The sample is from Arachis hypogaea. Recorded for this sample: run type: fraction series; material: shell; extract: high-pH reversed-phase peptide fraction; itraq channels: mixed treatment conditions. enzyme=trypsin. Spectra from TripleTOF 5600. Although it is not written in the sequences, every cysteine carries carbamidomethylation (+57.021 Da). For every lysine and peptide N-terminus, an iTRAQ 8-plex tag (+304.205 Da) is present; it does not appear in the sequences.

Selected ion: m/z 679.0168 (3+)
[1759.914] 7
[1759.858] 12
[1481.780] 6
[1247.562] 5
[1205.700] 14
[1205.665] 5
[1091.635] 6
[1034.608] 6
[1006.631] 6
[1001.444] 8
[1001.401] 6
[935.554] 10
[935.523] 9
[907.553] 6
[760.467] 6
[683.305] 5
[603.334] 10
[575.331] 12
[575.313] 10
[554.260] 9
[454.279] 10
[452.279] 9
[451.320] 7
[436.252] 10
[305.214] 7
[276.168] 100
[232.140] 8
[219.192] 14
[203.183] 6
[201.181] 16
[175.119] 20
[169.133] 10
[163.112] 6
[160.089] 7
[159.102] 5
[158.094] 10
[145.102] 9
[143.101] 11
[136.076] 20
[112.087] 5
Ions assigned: 175.119: y1 | 276.168: y2 | 554.260: y4 | 683.305: y5 | 1001.444: y8 | 1247.562: y10 | 436.252: b1 | 935.554: b5 | 1034.608: b6 | 1091.635: b7 | 1205.665: b8 | 603.334: b8(2+) | 1481.780: b10 | 1759.858: b12 | 158.094: y1-NH3 | 575.331: b2-NH3 | 907.553: a5 | 112.087: imm R-NH3 | 136.076: imm Y | 305.214: tag ion
Candidate: MRPVFVGNFEYDTR
Posterior probability: 99%
Modified residues: only the fixed ones
Molecular formula: C85[13C]7H139N24[15N]O25S
Calculated monoisotopic mass: 2034.0300 Da
Matched intensity: 61%
Backbone bonds with an ion: 10 of 13
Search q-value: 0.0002
Protein match: RRM domain-containing protein (Ahy_A06g027706, A0A445CPJ0)
Protein positions: 1-14
Species: Arachis hypogaea
Order taken from the database: R2-V4, Y11-D12